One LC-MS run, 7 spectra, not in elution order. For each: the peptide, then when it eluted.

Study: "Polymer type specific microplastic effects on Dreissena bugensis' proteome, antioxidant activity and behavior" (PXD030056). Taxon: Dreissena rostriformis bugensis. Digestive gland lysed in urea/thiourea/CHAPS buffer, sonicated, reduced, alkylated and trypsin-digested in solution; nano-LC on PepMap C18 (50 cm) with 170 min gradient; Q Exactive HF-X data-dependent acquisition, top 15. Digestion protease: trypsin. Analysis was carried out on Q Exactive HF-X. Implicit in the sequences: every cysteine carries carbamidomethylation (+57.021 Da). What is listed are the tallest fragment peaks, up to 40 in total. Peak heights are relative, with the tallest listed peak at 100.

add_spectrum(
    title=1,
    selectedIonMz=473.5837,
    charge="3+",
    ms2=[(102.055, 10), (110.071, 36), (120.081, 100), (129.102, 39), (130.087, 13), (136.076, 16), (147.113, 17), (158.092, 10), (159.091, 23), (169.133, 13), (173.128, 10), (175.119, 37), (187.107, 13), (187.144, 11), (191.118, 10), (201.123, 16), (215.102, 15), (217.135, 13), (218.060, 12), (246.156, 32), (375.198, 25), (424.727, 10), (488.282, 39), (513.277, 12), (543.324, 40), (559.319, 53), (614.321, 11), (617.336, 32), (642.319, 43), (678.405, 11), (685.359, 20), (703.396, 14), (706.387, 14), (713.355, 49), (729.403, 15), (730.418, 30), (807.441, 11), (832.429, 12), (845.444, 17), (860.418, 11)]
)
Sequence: VRGEAEAFAIEAR, 99%
Ion assignments: 102.055 = immonium E, 120.081 = b2-NH3(2+), 158.092 = y1-NH3, 175.119 = y1, 246.156 = y2, 375.198 = y3, 488.282 = y4, 513.277 = b5, 559.319 = y5, 614.321 = a6, 642.319 = b6, 685.359 = a7, 706.387 = y6, 713.355 = b7, 832.429 = a8, 860.418 = b8
Eluted at 62.8 min

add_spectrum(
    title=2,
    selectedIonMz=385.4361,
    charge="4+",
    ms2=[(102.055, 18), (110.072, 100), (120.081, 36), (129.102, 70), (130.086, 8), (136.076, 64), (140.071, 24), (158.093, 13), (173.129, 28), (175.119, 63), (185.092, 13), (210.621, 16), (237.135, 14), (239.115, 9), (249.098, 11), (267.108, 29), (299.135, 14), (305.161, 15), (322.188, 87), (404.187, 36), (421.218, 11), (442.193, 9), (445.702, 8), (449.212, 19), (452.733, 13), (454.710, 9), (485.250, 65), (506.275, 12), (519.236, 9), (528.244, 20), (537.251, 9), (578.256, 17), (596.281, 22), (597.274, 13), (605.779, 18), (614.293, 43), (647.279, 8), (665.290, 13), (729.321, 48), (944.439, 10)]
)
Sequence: QTVHESKDEYFR, 99%
Ion assignments: 102.055 = immonium E, 110.072 = immonium H, 120.081 = immonium F, 136.076 = immonium Y, 158.093 = y1-NH3, 175.119 = y1, 237.135 = int VH, 239.115 = int HE-CO, 249.098 = int HE-H2O, 267.108 = int HE, 299.135 = y4-NH3(2+), 305.161 = y2-NH3, 322.188 = y2, 404.187 = y9(3+), 449.212 = b4-NH3, 454.710 = b8-NH3(2+), 485.250 = y3, 528.244 = y8-H2O(2+), 537.251 = y8(2+), 578.256 = b5-NH3, 596.281 = y4-H2O, 605.779 = y9(2+), 614.293 = y4, 665.290 = b6-NH3, 729.321 = y5, 944.439 = y7
Eluted at 34.3 min

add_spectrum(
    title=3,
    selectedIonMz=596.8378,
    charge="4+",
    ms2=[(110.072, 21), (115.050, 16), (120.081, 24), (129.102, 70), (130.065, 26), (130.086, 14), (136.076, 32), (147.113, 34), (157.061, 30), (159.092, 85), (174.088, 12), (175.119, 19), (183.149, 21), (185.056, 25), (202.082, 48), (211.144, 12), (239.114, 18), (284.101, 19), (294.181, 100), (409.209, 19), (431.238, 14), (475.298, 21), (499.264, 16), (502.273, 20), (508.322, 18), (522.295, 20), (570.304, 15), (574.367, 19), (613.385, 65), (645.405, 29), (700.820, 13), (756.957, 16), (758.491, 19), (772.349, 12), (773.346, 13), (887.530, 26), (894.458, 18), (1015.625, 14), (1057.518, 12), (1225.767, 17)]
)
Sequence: HTIFASNTSSIPIKEIAVATKR, 99%
Ion assignments: 110.072 = immonium H, 120.081 = immonium F, 175.119 = y1, 239.114 = b2, 475.298 = y4, 499.264 = b4, 508.322 = y9(2+), 570.304 = b5, 574.367 = y5, 613.385 = y11(2+), 645.405 = y6, 756.957 = y14(2+), 758.491 = y7, 887.530 = y8, 1015.625 = y9, 1225.767 = y11
Eluted at 80.3 min

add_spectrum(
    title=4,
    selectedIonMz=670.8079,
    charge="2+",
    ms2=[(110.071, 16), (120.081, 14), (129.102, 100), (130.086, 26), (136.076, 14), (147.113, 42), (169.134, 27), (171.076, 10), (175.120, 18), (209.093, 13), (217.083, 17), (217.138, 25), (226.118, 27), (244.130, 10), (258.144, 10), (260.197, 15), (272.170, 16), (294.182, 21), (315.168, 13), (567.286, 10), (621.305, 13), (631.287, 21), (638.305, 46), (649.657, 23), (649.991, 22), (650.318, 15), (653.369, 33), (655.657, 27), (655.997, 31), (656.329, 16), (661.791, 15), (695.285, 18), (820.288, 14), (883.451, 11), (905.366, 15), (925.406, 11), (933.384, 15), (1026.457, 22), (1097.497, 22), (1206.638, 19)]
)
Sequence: DKATNQMEEFK, 99%
Ion assignments: 120.081 = immonium F, 129.102 = y1-H2O, 130.086 = y1-NH3, 147.113 = y1, 226.118 = b2-H2O, 244.130 = b2, 294.182 = y2, 315.168 = b3, 925.406 = y7, 1026.457 = y8, 1097.497 = y9
Eluted at 47.1 min

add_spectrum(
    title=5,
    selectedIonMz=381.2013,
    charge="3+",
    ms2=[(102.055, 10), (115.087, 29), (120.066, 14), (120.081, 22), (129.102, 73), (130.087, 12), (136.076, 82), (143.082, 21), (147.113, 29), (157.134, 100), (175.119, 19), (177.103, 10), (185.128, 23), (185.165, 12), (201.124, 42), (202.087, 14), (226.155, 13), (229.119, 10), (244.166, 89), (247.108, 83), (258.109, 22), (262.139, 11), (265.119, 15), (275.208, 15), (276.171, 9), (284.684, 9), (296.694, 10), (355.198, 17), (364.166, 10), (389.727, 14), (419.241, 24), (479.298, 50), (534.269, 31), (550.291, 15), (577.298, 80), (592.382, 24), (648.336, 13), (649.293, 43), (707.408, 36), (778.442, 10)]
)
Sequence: EYAADIGFKK, 99%
Ion assignments: 102.055 = a1, 120.081 = immonium F, 129.102 = y1-H2O, 130.087 = y1-NH3, 136.076 = immonium Y, 147.113 = y1, 258.109 = int AAD, 265.119 = a2, 275.208 = y2, 296.694 = y5(2+), 389.727 = y7(2+), 479.298 = y4, 592.382 = y5, 707.408 = y6, 778.442 = y7
Eluted at 56.8 min

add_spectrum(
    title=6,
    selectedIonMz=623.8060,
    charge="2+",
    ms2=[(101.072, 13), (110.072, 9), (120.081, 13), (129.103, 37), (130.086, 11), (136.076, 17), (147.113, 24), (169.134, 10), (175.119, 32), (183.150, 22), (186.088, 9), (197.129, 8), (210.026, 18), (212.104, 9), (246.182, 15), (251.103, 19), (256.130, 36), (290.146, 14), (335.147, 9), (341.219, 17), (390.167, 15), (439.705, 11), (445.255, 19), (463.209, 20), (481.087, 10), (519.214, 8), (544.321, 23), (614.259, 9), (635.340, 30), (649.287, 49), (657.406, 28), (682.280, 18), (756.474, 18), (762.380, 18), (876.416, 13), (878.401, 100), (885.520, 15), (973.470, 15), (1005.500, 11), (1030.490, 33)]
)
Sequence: TGPLPVYGGDDR, 99%
Ion assignments: 136.076 = immonium Y, 175.119 = y1, 256.130 = b3, 290.146 = y2, 439.705 = y8(2+), 519.214 = y5, 682.280 = y6, 878.401 = y8, 973.470 = y9-H2O
Eluted at 71.1 min

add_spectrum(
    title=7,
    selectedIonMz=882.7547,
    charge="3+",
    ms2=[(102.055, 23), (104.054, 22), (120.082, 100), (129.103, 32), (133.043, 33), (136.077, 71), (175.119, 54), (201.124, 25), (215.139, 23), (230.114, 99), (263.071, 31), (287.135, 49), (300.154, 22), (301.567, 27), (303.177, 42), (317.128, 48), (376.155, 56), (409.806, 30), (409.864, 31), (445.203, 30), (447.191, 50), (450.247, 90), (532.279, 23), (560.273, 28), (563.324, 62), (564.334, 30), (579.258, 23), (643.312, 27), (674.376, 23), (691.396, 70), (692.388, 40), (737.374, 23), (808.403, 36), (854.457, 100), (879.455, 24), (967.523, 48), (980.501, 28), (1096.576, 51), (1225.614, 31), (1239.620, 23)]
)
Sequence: M(ox)DLALLTLQCDMEELYQIFQR, 99%
Ion assignments: 102.055 = immonium E, 104.054 = immonium M, 120.082 = immonium F, 133.043 = immonium C(cam), 136.077 = immonium Y, 175.119 = y1, 215.139 = int LT, 263.071 = b2, 300.154 = int DLA, 303.177 = y2, 376.155 = b3, 447.191 = b4, 450.247 = y3, 532.279 = a5, 560.273 = b5, 563.324 = y4, 691.396 = y5, 854.457 = y6, 967.523 = y7, 1096.576 = y8, 1225.614 = y9
Eluted at 184.4 min